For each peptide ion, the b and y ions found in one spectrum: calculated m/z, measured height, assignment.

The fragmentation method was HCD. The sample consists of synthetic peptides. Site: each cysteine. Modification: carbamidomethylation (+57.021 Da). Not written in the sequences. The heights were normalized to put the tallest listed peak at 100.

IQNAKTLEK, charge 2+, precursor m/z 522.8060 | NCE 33
147.113 = 39 = y1
242.150 = 41 = b2
276.155 = 12 = y2
356.193 = 9 = b3
389.239 = 8 = y3
402.235 = 8 = y7^2+
427.230 = 5 = b4
466.264 = 17 = y8^2+
490.287 = 23 = y4
555.325 = 3 = b5
618.382 = 16 = y5
656.373 = 3 = b6
689.419 = 19 = y6
769.457 = 4 = b7
803.462 = 100 = y7
898.499 = 9 = b8
931.521 = 10 = y8

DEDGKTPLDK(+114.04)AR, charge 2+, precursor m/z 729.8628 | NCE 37
175.119 = 7 = y1
245.077 = 11 = b2
246.156 = 3 = y2
360.104 = 7 = b3
407.233 = 4 = y6^2+
417.125 = 2 = b4
457.756 = 2 = y7^2+
488.294 = 22 = y3
603.321 = 7 = y4
646.268 = 11 = b6
716.405 = 5 = y5
813.458 = 100 = y6
914.505 = 38 = y7
1042.600 = 3 = y8
1099.622 = 6 = y9
1214.649 = 4 = y10

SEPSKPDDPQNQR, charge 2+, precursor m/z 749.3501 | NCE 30
175.119 = 2 = y1
217.082 = 7 = b2
401.167 = 3 = b4
529.262 = 1 = b5
549.270 = 12 = y9^2+
592.786 = 3 = y10^2+
641.313 = 100 = y11^2+
642.332 = 71 = y5
741.341 = 4 = b7
757.359 = 10 = y6
856.368 = 17 = b8
872.386 = 2 = y7
969.438 = 88 = y8
1097.533 = 3 = y9
1184.565 = 4 = y10
1281.618 = 6 = y11